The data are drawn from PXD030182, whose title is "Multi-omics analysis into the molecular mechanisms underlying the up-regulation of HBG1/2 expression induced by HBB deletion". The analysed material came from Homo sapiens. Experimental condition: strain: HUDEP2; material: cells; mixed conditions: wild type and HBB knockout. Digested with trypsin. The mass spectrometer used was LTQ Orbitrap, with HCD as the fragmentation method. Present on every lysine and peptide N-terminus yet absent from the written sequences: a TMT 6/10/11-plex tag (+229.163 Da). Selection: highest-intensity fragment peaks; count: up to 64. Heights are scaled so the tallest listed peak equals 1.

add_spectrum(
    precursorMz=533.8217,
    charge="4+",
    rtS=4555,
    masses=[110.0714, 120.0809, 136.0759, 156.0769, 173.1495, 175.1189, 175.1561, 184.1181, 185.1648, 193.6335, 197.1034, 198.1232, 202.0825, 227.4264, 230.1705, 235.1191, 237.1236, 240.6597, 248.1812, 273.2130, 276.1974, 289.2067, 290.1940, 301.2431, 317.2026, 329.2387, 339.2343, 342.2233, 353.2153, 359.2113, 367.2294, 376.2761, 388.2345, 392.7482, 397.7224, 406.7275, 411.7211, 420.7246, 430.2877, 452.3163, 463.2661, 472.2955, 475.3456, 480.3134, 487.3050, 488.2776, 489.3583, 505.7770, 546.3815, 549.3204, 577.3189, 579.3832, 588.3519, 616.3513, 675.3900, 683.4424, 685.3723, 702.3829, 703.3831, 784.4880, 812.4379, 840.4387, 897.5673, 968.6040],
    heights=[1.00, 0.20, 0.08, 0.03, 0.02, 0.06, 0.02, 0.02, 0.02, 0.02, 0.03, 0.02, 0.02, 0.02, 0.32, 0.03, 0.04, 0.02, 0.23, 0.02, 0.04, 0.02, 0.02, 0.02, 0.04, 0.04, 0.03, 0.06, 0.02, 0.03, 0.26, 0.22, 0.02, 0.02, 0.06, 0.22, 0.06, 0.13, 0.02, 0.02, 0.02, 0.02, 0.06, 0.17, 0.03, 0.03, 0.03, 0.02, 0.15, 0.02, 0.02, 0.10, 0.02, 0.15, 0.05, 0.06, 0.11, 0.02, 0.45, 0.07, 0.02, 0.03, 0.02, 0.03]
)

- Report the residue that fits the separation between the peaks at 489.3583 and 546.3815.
  The interval measures 57.0232 and matches glycine (G), residue mass 57.0215.

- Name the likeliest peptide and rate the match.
  HIVIDGSNVAITHGLK
Certainty: 99%

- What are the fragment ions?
  110.0714: immonium H
230.1705: tag ion
367.2294: b1+
376.2761: y1+
480.3134: b2+
546.3815: y3+
579.3832: b3+
784.4880: y5+
683.4424: y4+
342.2233: y4++
968.6040: y7+
489.3583: y2+
339.2343: a1+
452.3163: a2+
897.5673: y6+
184.1181: b1++
290.1940: b3++
240.6597: b2++
392.7482: y5++
202.0825: internal SN

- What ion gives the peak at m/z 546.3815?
  m/z 546.3815, ion y3+, the last 3 residues (GLK), charge 1+.

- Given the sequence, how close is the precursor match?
  +2.7 ppm, based on a calculated m/z of 533.8203.